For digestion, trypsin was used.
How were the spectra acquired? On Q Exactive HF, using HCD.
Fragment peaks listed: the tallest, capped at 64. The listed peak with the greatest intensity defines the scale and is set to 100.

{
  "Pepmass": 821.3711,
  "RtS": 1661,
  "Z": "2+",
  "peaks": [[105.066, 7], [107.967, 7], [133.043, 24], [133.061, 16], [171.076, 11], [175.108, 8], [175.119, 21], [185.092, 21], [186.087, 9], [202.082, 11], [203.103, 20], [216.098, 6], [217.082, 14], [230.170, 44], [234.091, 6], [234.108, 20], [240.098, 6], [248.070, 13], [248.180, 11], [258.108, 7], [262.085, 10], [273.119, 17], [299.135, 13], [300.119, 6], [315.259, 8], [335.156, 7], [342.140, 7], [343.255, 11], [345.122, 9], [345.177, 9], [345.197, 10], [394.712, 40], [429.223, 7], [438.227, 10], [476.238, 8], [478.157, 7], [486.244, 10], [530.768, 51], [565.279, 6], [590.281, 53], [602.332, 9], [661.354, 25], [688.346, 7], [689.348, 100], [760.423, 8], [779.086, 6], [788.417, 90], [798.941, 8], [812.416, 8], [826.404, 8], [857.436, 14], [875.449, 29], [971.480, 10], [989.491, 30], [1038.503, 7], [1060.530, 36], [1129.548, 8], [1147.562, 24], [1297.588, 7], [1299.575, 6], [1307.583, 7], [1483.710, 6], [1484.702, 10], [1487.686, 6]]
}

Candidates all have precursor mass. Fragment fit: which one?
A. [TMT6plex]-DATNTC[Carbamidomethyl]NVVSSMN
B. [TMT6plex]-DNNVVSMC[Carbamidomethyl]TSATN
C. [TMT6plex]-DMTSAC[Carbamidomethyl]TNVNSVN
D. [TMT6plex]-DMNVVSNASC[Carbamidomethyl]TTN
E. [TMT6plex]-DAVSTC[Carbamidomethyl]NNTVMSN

The answer is [TMT6plex]-DMNVVSNASC[Carbamidomethyl]TTN, option D.

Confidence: confident, 99%
Ion assignments:
b4	689.348
b5	788.417
b3	590.281
intact tag	230.170
b8	1060.530
b7	989.491
b6	875.449
a4	661.354
b9	1147.562
immonium C(cam)	133.043
TT-H2O internal	185.092
TT internal	203.103
y2	234.108
SNA internal	273.119
y1	133.061
y2-NH3	217.082
b6-H2O	857.436
SC[Carbamidomethyl] internal	248.070
SN internal	202.082
b7-H2O	971.480
C[Carbamidomethyl]T internal	262.085
b1	345.197
NA internal	186.087
b2	476.238
a5	760.423
b9-H2O	1129.548
TT-CO internal	175.108
y3	335.156
y4-NH3	478.157
b10	1307.583
C[Carbamidomethyl]T-CO internal	234.091
y2-H2O	216.098